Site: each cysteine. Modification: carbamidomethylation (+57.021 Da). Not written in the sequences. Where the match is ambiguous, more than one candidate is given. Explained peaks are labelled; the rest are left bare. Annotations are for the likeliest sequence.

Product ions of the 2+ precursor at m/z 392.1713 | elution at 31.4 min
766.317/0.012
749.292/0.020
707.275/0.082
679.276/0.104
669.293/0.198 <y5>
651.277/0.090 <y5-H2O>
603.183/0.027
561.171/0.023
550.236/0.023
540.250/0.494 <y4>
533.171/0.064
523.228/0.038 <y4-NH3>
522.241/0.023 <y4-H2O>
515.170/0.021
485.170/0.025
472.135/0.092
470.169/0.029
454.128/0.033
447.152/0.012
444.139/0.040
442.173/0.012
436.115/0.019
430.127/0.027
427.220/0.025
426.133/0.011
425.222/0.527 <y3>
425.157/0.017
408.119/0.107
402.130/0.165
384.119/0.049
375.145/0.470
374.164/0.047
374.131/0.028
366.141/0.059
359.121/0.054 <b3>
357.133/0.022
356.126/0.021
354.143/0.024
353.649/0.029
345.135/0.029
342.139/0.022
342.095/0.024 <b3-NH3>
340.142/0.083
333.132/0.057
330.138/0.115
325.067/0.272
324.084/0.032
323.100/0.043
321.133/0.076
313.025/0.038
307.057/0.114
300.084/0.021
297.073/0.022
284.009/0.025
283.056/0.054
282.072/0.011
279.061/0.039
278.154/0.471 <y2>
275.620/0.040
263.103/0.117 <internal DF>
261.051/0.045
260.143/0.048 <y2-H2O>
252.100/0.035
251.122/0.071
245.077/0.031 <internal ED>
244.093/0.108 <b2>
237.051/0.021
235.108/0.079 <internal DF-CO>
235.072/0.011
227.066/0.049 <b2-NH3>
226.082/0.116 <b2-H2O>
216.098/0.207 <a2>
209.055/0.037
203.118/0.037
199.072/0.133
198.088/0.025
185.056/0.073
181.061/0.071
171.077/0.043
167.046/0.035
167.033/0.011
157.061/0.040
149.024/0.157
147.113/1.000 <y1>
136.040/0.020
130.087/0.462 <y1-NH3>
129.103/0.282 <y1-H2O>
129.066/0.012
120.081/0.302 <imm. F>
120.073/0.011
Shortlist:
  NEDFMK (confidence 0.99)
Formula: C33H50N8O12S | Calculated mass: 782.3269 Da | Mass error: +1.5 ppm | Explained intensity: 56% | Source protein: Fanconi anemia group M protein (FANCM, Q8IYD8) | Location: 406-411 | Order taken from the database: none

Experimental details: Sample species: Homo sapiens. Proteolysis was carried out with trypsin. Fragmentation by HCD.